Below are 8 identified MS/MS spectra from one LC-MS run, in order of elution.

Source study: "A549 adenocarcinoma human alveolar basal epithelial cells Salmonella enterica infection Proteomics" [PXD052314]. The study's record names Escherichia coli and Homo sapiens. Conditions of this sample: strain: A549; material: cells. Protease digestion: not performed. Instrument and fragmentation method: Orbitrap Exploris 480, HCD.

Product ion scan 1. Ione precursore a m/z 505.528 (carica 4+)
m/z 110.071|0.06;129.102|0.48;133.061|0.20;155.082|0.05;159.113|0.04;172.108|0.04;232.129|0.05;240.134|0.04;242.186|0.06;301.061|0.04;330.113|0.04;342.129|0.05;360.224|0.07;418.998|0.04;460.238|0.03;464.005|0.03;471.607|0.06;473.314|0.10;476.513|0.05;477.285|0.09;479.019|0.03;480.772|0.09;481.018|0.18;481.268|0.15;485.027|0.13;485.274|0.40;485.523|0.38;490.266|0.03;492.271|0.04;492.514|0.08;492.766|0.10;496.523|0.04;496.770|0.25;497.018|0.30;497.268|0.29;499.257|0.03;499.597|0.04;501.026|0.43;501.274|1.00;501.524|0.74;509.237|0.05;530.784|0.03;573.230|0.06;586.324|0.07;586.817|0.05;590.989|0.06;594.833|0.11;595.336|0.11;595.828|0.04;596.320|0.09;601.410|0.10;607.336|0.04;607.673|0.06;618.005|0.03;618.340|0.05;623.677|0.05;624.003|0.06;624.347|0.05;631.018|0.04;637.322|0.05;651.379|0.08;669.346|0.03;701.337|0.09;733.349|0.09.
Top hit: QAM(+15.99)KDKIKENSEKIKVN (prob. 99%)
Mods: oxidation on M3 | Protein match: 26S proteasome regulatory subunit 6A (PSMC3, P17980) | Order not shown by the fragments: K4-D5, E9-I14
Identified fragments:
m/z 110.071|0.06 none;129.102|0.48 none;133.061|0.20 y1;155.082|0.05 none;159.113|0.04 none;172.108|0.04 a2;232.129|0.05 y2;240.134|0.04 none;242.186|0.06 none;301.061|0.04 none;330.113|0.04 b3-17;342.129|0.05 none;360.224|0.07 y3;418.998|0.04 y14(4+);460.238|0.03 none;464.005|0.03 none;471.607|0.06 none;473.314|0.10 none;476.513|0.05 none;477.285|0.09 y12(3+);479.019|0.03 none;480.772|0.09 none;481.018|0.18 none;481.268|0.15 none;485.027|0.13 none;485.274|0.40 int IKEN;485.523|0.38 none;490.266|0.03 none;492.271|0.04 none;492.514|0.08 none;492.766|0.10 none;496.523|0.04 none;496.770|0.25 none;497.018|0.30 none;497.268|0.29 none;499.257|0.03 none;499.597|0.04 none;501.026|0.43 precursor-18(4+);501.274|1.00 precursor-17(4+);501.524|0.74 precursor-17(4+)+i;509.237|0.05 none;530.784|0.03 y9(2+);573.230|0.06 b5-17;586.324|0.07 y10-17(2+);586.817|0.05 none;590.989|0.06 none;594.833|0.11 y10(2+);595.336|0.11 y10(2+)+i;595.828|0.04 none;596.320|0.09 none;601.410|0.10 none;607.336|0.04 y15(3+);607.673|0.06 y15(3+)+i;618.005|0.03 none;618.340|0.05 none;623.677|0.05 none;624.003|0.06 none;624.347|0.05 none;631.018|0.04 y16(3+);637.322|0.05 none;651.379|0.08 y11(2+);669.346|0.03 none;701.337|0.09 none;733.349|0.09 none.

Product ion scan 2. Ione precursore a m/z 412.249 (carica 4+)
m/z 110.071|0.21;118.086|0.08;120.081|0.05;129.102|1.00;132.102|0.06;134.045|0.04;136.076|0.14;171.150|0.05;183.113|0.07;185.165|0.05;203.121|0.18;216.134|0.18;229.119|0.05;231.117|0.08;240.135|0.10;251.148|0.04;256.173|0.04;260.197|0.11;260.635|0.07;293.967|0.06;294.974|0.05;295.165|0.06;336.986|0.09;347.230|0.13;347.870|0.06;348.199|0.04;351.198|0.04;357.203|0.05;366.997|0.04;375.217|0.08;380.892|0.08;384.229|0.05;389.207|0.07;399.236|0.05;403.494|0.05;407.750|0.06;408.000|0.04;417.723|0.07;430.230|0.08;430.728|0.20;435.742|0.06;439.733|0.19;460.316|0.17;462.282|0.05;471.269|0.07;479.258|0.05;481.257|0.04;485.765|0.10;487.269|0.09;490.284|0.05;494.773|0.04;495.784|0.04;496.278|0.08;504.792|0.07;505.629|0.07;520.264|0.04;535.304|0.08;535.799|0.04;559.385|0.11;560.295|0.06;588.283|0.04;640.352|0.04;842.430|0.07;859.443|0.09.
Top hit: EKIHHSGAKVVLSKL (prob. 99%)
Mods: none | Protein match: T-complex protein 1 subunit eta (CCT7, Q99832) | Order not shown by the fragments: E1-A8
Identified fragments:
m/z 110.071|0.21 imm H;118.086|0.08 none;120.081|0.05 none;129.102|1.00 none;132.102|0.06 y1;134.045|0.04 none;136.076|0.14 none;171.150|0.05 none;183.113|0.07 none;185.165|0.05 none;203.121|0.18 none;216.134|0.18 none;229.119|0.05 none;231.117|0.08 none;240.135|0.10 b2-18;251.148|0.04 none;256.173|0.04 none;260.197|0.11 y2;260.635|0.07 none;293.967|0.06 none;294.974|0.05 none;295.165|0.06 none;336.986|0.09 none;347.230|0.13 y3;347.870|0.06 none;348.199|0.04 none;351.198|0.04 none;357.203|0.05 none;366.997|0.04 none;375.217|0.08 none;380.892|0.08 none;384.229|0.05 none;389.207|0.07 none;399.236|0.05 none;403.494|0.05 none;407.750|0.06 precursor-18(4+);408.000|0.04 precursor-17(4+);417.723|0.07 none;430.230|0.08 none;430.728|0.20 b8(2+);435.742|0.06 none;439.733|0.19 none;460.316|0.17 y4;462.282|0.05 none;471.269|0.07 none;479.258|0.05 none;481.257|0.04 none;485.765|0.10 b9-18(2+);487.269|0.09 none;490.284|0.05 b4-18;494.773|0.04 b9(2+);495.784|0.04 none;496.278|0.08 none;504.792|0.07 none;505.629|0.07 b14(3+);520.264|0.04 none;535.304|0.08 b10-18(2+);535.799|0.04 b10-17(2+);559.385|0.11 y5;560.295|0.06 none;588.283|0.04 none;640.352|0.04 none;842.430|0.07 b8-18;859.443|0.09 none.

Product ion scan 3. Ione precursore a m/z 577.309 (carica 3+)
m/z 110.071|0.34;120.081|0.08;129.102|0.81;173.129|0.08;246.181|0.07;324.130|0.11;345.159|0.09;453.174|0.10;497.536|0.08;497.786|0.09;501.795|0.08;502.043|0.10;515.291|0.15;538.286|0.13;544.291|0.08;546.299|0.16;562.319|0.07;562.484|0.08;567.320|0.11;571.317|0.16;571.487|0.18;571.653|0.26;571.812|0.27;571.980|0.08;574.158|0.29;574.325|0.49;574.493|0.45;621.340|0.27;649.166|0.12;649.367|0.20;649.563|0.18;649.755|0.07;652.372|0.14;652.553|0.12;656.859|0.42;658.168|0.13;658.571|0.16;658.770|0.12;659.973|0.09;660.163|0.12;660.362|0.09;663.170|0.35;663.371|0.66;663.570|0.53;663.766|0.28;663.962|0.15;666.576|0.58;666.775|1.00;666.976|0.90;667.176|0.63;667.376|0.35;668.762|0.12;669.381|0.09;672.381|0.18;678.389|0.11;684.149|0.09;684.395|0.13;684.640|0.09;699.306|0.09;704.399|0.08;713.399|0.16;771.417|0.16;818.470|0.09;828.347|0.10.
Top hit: GEHEFVEEKTKVAKV (prob. 90%)
Mods: none | Protein match: SUMO-activating enzyme subunit 1 (SAE1, Q9UBE0) | Order not shown by the fragments: G1-E2, F5-V6, E8-A13, K14-V15
Identified fragments:
m/z 110.071|0.34 imm H;120.081|0.08 imm F;129.102|0.81 none;173.129|0.08 none;246.181|0.07 y2;324.130|0.11 b3;345.159|0.09 none;453.174|0.10 b4;497.536|0.08 none;497.786|0.09 none;501.795|0.08 none;502.043|0.10 none;515.291|0.15 y13(3+);538.286|0.13 none;544.291|0.08 none;546.299|0.16 none;562.319|0.07 none;562.484|0.08 none;567.320|0.11 none;571.317|0.16 precursor-18(3+);571.487|0.18 none;571.653|0.26 precursor-18(3+)+i;571.812|0.27 none;571.980|0.08 none;574.158|0.29 none;574.325|0.49 none;574.493|0.45 none;621.340|0.27 none;649.166|0.12 none;649.367|0.20 none;649.563|0.18 none;649.755|0.07 none;652.372|0.14 none;652.553|0.12 none;656.859|0.42 none;658.168|0.13 none;658.571|0.16 none;658.770|0.12 none;659.973|0.09 none;660.163|0.12 none;660.362|0.09 none;663.170|0.35 none;663.371|0.66 none;663.570|0.53 none;663.766|0.28 none;663.962|0.15 none;666.576|0.58 none;666.775|1.00 none;666.976|0.90 none;667.176|0.63 none;667.376|0.35 none;668.762|0.12 none;669.381|0.09 none;672.381|0.18 none;678.389|0.11 none;684.149|0.09 none;684.395|0.13 none;684.640|0.09 none;699.306|0.09 b6;704.399|0.08 none;713.399|0.16 none;771.417|0.16 none;818.470|0.09 none;828.347|0.10 b7.

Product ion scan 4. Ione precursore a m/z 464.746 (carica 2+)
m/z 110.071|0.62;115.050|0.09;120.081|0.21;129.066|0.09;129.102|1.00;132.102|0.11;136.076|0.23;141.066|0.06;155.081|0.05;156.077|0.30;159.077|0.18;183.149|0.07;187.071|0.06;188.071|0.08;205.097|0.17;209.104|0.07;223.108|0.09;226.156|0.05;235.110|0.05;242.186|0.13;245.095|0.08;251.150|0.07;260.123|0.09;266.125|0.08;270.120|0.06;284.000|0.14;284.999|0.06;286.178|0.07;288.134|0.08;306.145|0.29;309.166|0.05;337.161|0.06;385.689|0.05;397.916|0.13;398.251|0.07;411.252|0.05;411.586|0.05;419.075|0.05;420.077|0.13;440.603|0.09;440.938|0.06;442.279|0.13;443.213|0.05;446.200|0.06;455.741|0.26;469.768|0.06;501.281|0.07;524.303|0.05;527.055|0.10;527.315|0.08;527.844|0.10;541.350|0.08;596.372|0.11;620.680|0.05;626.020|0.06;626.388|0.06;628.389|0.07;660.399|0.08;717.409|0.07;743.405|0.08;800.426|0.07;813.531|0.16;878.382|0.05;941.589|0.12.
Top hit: QGDSVRPGI (prob. 90%)
Mods: none | Protein match: Ubiquitin-related modifier 1 (URM1, Q9BTM9) | Order not shown by the fragments: P7-G8
Identified fragments:
m/z 110.071|0.62 none;115.050|0.09 none;120.081|0.21 none;129.066|0.09 none;129.102|1.00 none;132.102|0.11 y1;136.076|0.23 none;141.066|0.06 none;155.081|0.05 none;156.077|0.30 none;159.077|0.18 none;183.149|0.07 none;187.071|0.06 none;188.071|0.08 none;205.097|0.17 none;209.104|0.07 none;223.108|0.09 none;226.156|0.05 none;235.110|0.05 none;242.186|0.13 none;245.095|0.08 none;251.150|0.07 none;260.123|0.09 none;266.125|0.08 none;270.120|0.06 none;284.000|0.14 none;284.999|0.06 none;286.178|0.07 y3;288.134|0.08 none;306.145|0.29 none;309.166|0.05 none;337.161|0.06 none;385.689|0.05 none;397.916|0.13 none;398.251|0.07 none;411.252|0.05 none;411.586|0.05 none;419.075|0.05 none;420.077|0.13 none;440.603|0.09 none;440.938|0.06 none;442.279|0.13 y4;443.213|0.05 none;446.200|0.06 none;455.741|0.26 precursor-18(2+);469.768|0.06 none;501.281|0.07 none;524.303|0.05 none;527.055|0.10 none;527.315|0.08 none;527.844|0.10 none;541.350|0.08 y5;596.372|0.11 none;620.680|0.05 none;626.020|0.06 none;626.388|0.06 none;628.389|0.07 y6;660.399|0.08 none;717.409|0.07 none;743.405|0.08 y7;800.426|0.07 y8;813.531|0.16 none;878.382|0.05 none;941.589|0.12 none.

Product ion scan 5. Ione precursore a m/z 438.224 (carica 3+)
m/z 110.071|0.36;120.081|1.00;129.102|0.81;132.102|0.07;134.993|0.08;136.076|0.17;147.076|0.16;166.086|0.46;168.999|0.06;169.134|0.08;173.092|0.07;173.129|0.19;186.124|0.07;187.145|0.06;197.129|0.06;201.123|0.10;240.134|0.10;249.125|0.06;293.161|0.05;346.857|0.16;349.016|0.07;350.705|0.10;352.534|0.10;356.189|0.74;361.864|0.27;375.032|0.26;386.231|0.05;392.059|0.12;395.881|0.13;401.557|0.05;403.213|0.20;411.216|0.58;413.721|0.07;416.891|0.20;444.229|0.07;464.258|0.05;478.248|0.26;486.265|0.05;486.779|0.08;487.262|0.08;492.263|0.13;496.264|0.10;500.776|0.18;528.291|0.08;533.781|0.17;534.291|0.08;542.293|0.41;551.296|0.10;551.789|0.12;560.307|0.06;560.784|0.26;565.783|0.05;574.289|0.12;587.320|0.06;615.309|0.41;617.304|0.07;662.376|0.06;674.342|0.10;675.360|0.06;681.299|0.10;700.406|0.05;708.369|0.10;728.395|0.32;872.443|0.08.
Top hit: KESRKEELM(+15.99)F (prob. 90%)
Mods: oxidation on M9 | Protein match: Destrin (DSTN, P60981) | Order not shown by the fragments: K1-S3, R4-E7
Identified fragments:
m/z 110.071|0.36 none;120.081|1.00 imm F;129.102|0.81 none;132.102|0.07 none;134.993|0.08 none;136.076|0.17 none;147.076|0.16 none;166.086|0.46 y1;168.999|0.06 none;169.134|0.08 none;173.092|0.07 b3(2+);173.129|0.19 none;186.124|0.07 none;187.145|0.06 none;197.129|0.06 none;201.123|0.10 none;240.134|0.10 b2-18;249.125|0.06 y2-64;293.161|0.05 none;346.857|0.16 none;349.016|0.07 none;350.705|0.10 none;352.534|0.10 none;356.189|0.74 none;361.864|0.27 none;375.032|0.26 none;386.231|0.05 none;392.059|0.12 none;395.881|0.13 none;401.557|0.05 none;403.213|0.20 none;411.216|0.58 none;413.721|0.07 none;416.891|0.20 precursor-64(3+);444.229|0.07 b7(2+);464.258|0.05 none;478.248|0.26 none;486.265|0.05 none;486.779|0.08 none;487.262|0.08 none;492.263|0.13 b8-17(2+);496.264|0.10 none;500.776|0.18 b8(2+);528.291|0.08 none;533.781|0.17 none;534.291|0.08 none;542.293|0.41 none;551.296|0.10 none;551.789|0.12 none;560.307|0.06 none;560.784|0.26 none;565.783|0.05 b9-17(2+);574.289|0.12 b9(2+);587.320|0.06 none;615.309|0.41 none;617.304|0.07 none;662.376|0.06 none;674.342|0.10 none;675.360|0.06 none;681.299|0.10 none;700.406|0.05 none;708.369|0.10 none;728.395|0.32 none;872.443|0.08 none.

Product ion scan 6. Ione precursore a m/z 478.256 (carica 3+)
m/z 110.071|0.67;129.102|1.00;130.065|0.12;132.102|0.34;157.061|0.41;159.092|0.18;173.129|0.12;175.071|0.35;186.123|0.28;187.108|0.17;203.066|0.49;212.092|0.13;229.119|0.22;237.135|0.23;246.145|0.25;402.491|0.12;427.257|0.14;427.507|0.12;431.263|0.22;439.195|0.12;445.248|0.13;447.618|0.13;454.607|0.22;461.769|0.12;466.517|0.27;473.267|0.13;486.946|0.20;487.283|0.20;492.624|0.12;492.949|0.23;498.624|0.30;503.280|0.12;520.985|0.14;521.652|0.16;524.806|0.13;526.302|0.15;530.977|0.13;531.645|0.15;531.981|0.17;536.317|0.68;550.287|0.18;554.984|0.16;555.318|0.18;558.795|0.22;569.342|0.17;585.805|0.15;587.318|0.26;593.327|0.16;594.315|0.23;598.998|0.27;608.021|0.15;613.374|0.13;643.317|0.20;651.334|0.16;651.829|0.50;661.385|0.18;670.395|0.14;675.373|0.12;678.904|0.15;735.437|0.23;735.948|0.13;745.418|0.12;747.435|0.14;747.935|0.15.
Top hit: KNDKSKTWQANL (prob. 90%)
Mods: none | Protein match: Eukaryotic translation initiation factor 4E (EIF4E, P06730) | Order not shown by the fragments: K1-W8
Identified fragments:
m/z 110.071|0.67 none;129.102|1.00 none;130.065|0.12 none;132.102|0.34 y1;157.061|0.41 none;159.092|0.18 imm W;173.129|0.12 none;175.071|0.35 none;186.123|0.28 none;187.108|0.17 none;203.066|0.49 none;212.092|0.13 none;229.119|0.22 y2-17;237.135|0.23 none;246.145|0.25 y2;402.491|0.12 none;427.257|0.14 none;427.507|0.12 none;431.263|0.22 none;439.195|0.12 none;445.248|0.13 y4;447.618|0.13 none;454.607|0.22 none;461.769|0.12 none;466.517|0.27 none;473.267|0.13 none;486.946|0.20 none;487.283|0.20 none;492.624|0.12 none;492.949|0.23 none;498.624|0.30 none;503.280|0.12 none;520.985|0.14 none;521.652|0.16 none;524.806|0.13 none;526.302|0.15 none;530.977|0.13 none;531.645|0.15 none;531.981|0.17 none;536.317|0.68 none;550.287|0.18 b9-17(2+);554.984|0.16 none;555.318|0.18 none;558.795|0.22 b9(2+);569.342|0.17 none;585.805|0.15 b10-17(2+);587.318|0.26 none;593.327|0.16 none;594.315|0.23 b10(2+);598.998|0.27 none;608.021|0.15 none;613.374|0.13 none;643.317|0.20 none;651.334|0.16 b11(2+);651.829|0.50 none;661.385|0.18 none;670.395|0.14 none;675.373|0.12 none;678.904|0.15 none;735.437|0.23 none;735.948|0.13 none;745.418|0.12 none;747.435|0.14 none;747.935|0.15 none.

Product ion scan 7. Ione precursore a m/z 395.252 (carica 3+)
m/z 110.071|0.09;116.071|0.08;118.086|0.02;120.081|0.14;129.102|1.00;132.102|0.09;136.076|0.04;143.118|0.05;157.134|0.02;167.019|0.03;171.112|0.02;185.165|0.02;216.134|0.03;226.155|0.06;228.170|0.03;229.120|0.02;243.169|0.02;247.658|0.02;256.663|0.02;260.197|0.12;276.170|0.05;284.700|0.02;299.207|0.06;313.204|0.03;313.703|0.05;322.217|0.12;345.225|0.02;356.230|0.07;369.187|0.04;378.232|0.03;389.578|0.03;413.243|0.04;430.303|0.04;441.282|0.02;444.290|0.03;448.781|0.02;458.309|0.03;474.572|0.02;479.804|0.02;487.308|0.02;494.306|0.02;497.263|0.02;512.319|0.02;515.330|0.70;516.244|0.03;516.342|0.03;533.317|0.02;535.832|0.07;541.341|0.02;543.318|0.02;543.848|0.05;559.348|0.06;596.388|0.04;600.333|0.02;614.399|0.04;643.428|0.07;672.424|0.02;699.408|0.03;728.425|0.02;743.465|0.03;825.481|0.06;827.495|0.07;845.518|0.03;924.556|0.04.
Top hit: PKSKALEAVKL (prob. 99%)
Mods: none | Protein match: Aldo-keto reductase family 1 member C2 (AKR1C2, P52895) | Order not shown by the fragments: S3-K4
Identified fragments:
m/z 110.071|0.09 none;116.071|0.08 none;118.086|0.02 none;120.081|0.14 none;129.102|1.00 none;132.102|0.09 y1;136.076|0.04 none;143.118|0.05 none;157.134|0.02 none;167.019|0.03 none;171.112|0.02 none;185.165|0.02 none;216.134|0.03 none;226.155|0.06 b2;228.170|0.03 none;229.120|0.02 none;243.169|0.02 y2-17;247.658|0.02 b5-18(2+);256.663|0.02 b5(2+);260.197|0.12 y2;276.170|0.05 none;284.700|0.02 none;299.207|0.06 none;313.204|0.03 b6(2+);313.703|0.05 none;322.217|0.12 none;345.225|0.02 none;356.230|0.07 none;369.187|0.04 none;378.232|0.03 none;389.578|0.03 precursor-17(3+);413.243|0.04 b8(2+);430.303|0.04 y4;441.282|0.02 b4;444.290|0.03 none;448.781|0.02 none;458.309|0.03 none;474.572|0.02 none;479.804|0.02 y9(2+);487.308|0.02 none;494.306|0.02 b5-18;497.263|0.02 none;512.319|0.02 b5;515.330|0.70 none;516.244|0.03 none;516.342|0.03 none;533.317|0.02 none;535.832|0.07 none;541.341|0.02 none;543.318|0.02 none;543.848|0.05 y10(2+);559.348|0.06 y5;596.388|0.04 none;600.333|0.02 none;614.399|0.04 none;643.428|0.07 none;672.424|0.02 y6;699.408|0.03 none;728.425|0.02 none;743.465|0.03 y7;825.481|0.06 b8;827.495|0.07 none;845.518|0.03 none;924.556|0.04 b9.

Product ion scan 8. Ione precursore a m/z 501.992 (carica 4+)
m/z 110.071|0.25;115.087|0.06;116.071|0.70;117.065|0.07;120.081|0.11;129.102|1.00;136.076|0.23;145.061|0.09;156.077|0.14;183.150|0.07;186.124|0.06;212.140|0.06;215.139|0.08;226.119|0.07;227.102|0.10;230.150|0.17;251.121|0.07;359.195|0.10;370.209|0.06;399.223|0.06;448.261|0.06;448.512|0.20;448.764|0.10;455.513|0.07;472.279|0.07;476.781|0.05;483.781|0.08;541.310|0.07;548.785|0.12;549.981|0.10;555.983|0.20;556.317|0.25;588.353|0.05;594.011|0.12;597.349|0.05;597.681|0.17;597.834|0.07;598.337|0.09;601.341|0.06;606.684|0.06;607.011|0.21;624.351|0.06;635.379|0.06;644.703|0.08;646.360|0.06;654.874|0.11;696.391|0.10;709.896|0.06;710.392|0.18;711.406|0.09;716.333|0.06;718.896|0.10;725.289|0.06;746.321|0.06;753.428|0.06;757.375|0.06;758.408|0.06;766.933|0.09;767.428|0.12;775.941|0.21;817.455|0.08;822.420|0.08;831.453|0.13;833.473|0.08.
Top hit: SGETAKGDYPLEAVRM(+15.99)QH (prob. 90%)
Mods: oxidation on M16 | Protein match: Pyruvate kinase PKM (PKM, P14618) | Order not shown by the fragments: S1-G2, E3-K6, G7-D8, P10-E12, A13-Q17
Identified fragments:
m/z 110.071|0.25 imm H;115.087|0.06 none;116.071|0.70 none;117.065|0.07 a2;120.081|0.11 none;129.102|1.00 none;136.076|0.23 imm Y;145.061|0.09 b2;156.077|0.14 y1;183.150|0.07 none;186.124|0.06 none;212.140|0.06 none;215.139|0.08 none;226.119|0.07 none;227.102|0.10 none;230.150|0.17 none;251.121|0.07 none;359.195|0.10 none;370.209|0.06 none;399.223|0.06 none;448.261|0.06 none;448.512|0.20 none;448.764|0.10 none;455.513|0.07 none;472.279|0.07 none;476.781|0.05 none;483.781|0.08 none;541.310|0.07 none;548.785|0.12 y9(2+);549.981|0.10 none;555.983|0.20 none;556.317|0.25 none;588.353|0.05 none;594.011|0.12 none;597.349|0.05 none;597.681|0.17 none;597.834|0.07 none;598.337|0.09 none;601.341|0.06 none;606.684|0.06 none;607.011|0.21 none;624.351|0.06 none;635.379|0.06 none;644.703|0.08 none;646.360|0.06 none;654.874|0.11 none;696.391|0.10 none;709.896|0.06 none;710.392|0.18 none;711.406|0.09 none;716.333|0.06 y12(2+);718.896|0.10 none;725.289|0.06 none;746.321|0.06 b8;753.428|0.06 none;757.375|0.06 y6;758.408|0.06 none;766.933|0.09 none;767.428|0.12 none;775.941|0.21 none;817.455|0.08 none;822.420|0.08 y7-64;831.453|0.13 none;833.473|0.08 none.